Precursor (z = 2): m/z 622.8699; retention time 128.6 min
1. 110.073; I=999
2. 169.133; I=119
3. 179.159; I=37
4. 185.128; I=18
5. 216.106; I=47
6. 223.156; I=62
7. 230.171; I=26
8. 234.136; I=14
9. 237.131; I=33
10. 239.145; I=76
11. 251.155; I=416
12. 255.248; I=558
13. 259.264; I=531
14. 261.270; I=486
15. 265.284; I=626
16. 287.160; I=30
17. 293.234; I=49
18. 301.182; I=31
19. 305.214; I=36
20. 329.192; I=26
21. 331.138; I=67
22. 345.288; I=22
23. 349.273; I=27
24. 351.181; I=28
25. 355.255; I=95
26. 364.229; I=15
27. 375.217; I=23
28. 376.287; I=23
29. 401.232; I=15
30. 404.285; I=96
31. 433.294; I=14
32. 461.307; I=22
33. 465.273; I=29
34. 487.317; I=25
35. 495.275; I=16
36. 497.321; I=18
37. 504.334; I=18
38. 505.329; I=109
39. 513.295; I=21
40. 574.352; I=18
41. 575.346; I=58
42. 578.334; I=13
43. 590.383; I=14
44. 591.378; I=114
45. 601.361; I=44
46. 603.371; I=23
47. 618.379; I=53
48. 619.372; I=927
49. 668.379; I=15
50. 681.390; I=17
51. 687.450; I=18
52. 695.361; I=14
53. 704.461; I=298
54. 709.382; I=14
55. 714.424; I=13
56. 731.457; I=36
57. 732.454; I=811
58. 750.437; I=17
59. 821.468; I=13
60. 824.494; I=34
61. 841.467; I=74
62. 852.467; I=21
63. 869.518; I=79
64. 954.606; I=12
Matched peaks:
  110.073 H immonium
  619.372 b3
  732.454 b4
  704.461 a4
  591.378 a3
  505.329 b2
  404.285 b1
  869.518 b5
  841.467 y7
  601.361 b3-H2O
  305.214 intact tag
  487.317 b2-H2O
  376.287 a1
  513.295 y4
  495.275 y4-H2O
Rank 1: (+304.21)-VTNLHLML
Confidence: probable
Chemical formula: C50[13C]7H98N12[15N]2O14S | Precursor error: -2.5 ppm | Backbone bonds with an ion: 5 of 7 | Peptide ends: one end was not made by the enzyme | Residues whose order the peaks leave open: L6-L8

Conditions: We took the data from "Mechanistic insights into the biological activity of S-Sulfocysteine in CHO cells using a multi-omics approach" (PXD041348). Source species: Cricetulus griseus. Recorded for this sample: run type: fraction series; strain: CHO-K1 GS; material: cells; extract: tryptic peptides, high pH reversed-phase fraction; fraction: fraction 4. For digestion, trypsin was used. Instrument for these spectra: timsTOF Pro.